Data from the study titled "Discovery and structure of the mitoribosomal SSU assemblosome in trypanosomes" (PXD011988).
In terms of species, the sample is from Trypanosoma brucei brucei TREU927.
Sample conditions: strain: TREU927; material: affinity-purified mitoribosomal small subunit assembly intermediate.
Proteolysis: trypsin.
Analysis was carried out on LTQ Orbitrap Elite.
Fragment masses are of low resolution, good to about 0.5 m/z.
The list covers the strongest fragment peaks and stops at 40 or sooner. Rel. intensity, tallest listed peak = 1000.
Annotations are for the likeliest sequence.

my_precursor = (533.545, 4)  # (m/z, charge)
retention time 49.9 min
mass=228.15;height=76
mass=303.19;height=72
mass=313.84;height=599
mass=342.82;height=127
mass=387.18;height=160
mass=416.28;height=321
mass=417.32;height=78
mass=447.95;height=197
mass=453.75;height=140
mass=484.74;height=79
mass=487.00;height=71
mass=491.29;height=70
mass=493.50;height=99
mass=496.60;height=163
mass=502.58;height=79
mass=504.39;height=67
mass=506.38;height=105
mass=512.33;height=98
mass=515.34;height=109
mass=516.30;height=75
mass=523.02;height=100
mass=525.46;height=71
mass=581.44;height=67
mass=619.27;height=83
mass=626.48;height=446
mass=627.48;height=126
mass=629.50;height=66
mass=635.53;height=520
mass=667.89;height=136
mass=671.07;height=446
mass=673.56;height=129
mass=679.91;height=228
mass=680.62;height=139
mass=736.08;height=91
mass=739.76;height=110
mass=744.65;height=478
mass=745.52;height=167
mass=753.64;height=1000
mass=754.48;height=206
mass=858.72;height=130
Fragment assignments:
303.19: y2
416.28: y3
626.48: y5
313.84: y5^2
635.53: y16^3
228.15: b2
523.02: b9^2
679.91: b12^2
453.75: b12^3
753.64: b13^2
512.33: y4-NH3
671.07: b12-H2O^2
744.65: b13-H2O^2
387.18: b10^3 or y6^2
673.56: b6 or y17^3
858.72: b15^2 or y14-H2O^2
417.32: y3 iso1
627.48: y5 iso1
ID: LNVAQFHPHNLSFPLLQR [99%]
Molecular formula: C99H151N29O24
Theoretical neutral mass: 2130.1487 Da
Share of listed intensity explained: 68%
Bonds covered: 6 of 17
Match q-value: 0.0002
Source protein: 60S ribosomal protein L18a (Tb10.70.3510, Q382C4)
Order not fixed by the main ion series: L1-N2, V3-H9, N10-S12, P14-L15, Q17-R18